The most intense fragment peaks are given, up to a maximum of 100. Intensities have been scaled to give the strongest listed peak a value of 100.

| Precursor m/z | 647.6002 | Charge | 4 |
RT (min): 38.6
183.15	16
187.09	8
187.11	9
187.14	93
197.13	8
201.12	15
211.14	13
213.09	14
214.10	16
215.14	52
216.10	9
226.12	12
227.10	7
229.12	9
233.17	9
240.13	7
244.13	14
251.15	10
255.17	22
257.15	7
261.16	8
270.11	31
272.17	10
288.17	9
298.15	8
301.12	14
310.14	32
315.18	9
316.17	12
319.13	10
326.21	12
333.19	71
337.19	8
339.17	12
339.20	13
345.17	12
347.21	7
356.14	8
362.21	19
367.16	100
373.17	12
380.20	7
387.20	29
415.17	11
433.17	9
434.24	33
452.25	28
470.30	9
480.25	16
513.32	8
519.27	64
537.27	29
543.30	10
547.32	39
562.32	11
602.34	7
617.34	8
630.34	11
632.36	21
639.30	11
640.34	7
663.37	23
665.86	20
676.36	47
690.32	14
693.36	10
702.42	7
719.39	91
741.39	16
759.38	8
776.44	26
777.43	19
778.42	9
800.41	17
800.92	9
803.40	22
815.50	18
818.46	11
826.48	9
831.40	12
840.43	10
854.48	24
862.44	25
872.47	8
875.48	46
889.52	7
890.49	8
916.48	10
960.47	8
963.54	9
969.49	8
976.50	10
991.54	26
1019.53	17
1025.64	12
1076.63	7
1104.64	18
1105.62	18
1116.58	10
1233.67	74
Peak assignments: y2+ +WK = 333.19 | y3+ +W = 519.27 | y4+ +L = 632.36 | y5+ +S = 719.39 | y6+ +V = 818.46 | y7+ +G = 875.48 | b2+ +TL = 215.14 | b3+ +F = 362.21 | b6+ +LEH = 741.39 | b7+ +L = 854.48 | b8+ +H = 991.54 | b9+ +L = 1104.64 | b10+ +E = 1233.67 | b10++ = 617.34 | b11++ +P = 665.86 | b14++ +PDG = 800.41 | y2-H2O+ = 315.18 | y2-NH3+ = 316.17 | b2-H2O+ = 197.13 | a2+ = 187.14 | a7+ = 826.48 | a8+ = 963.54 | a9+ = 1076.63 | internal-GVS-H2O = 226.12 | internal-GVS = 244.13 | internal-PDG = 270.11 | internal-PPD = 310.14 | internal-PPDG = 367.16 | internal-LEH = 380.20 | internal-SLW = 387.20 | internal-PPDGL = 480.25 | internal-PPDGLG = 537.27
ID: TLFLEHLHLEPPDGLGVSLWWK - 0.99
PTMs: none | Chemical formula: C125H183N29O31 | Intensity explained: 53% | Cleavages seen: 15 of 21 | Precursor neutral mass: 2586.372 Da | Order taken from the database: T1-L2, L4-H6, P12-G14, W21-K22

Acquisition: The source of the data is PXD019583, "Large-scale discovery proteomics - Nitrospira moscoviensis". Species of origin: Nitrospira moscoviensis. Conditions of this sample: strain: M-1; genome: NZ_CP011801.1; material: cells; medium: NOB mineral salts medium with nitrite; setting: membrane bioreactor, steady state; extract: membrane protein fraction (DDM solubilised). Cleavage enzyme: trypsin. MS instrument: Q Exactive.